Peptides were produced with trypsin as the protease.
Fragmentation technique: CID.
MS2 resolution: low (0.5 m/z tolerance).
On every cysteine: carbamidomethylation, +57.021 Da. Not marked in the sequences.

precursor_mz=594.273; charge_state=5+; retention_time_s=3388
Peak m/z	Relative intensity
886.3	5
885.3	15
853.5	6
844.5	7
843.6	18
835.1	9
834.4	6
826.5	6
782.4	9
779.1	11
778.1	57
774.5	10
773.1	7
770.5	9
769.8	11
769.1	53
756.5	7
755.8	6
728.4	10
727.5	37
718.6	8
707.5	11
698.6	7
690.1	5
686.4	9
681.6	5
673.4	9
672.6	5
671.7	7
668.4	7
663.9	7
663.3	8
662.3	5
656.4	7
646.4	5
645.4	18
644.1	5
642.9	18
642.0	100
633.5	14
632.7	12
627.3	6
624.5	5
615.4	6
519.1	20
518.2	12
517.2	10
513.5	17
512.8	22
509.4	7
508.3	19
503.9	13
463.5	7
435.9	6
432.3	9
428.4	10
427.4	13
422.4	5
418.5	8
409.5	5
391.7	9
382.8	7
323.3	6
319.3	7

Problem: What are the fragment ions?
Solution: {"508.3": "y4", "645.4": "y5", "782.4": "y6", "391.7": "y6^2+", "853.5": "y7", "427.4": "y7^2+", "707.5": "y12^2+", "770.5": "b6", "885.3": "b7", "727.5": "b12^2+", "778.1": "b13^2+", "519.1": "b13^3+", "843.6": "b14^2+", "642.0": "y11^2+ or b5", "509.4": "y4 isotope", "646.4": "y5 isotope"}

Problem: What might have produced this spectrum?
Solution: NIREEQDSHSEQTMTQSIAHHTMTR, 0.99

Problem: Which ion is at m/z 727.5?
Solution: mz=727.5; ion=b12^2+; description=the first 12 residues (NIREEQDSHSEQ), charge 2+

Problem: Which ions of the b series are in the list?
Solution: b6, b7, b12, b13 and b14.

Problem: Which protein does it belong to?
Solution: Uncharacterized protein (B9G79_03775, A0A1Z3N5J8, Bdellovibrio bacteriovorus), residues 68 to 92.

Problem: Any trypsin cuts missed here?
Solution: Missed after R3; count 1.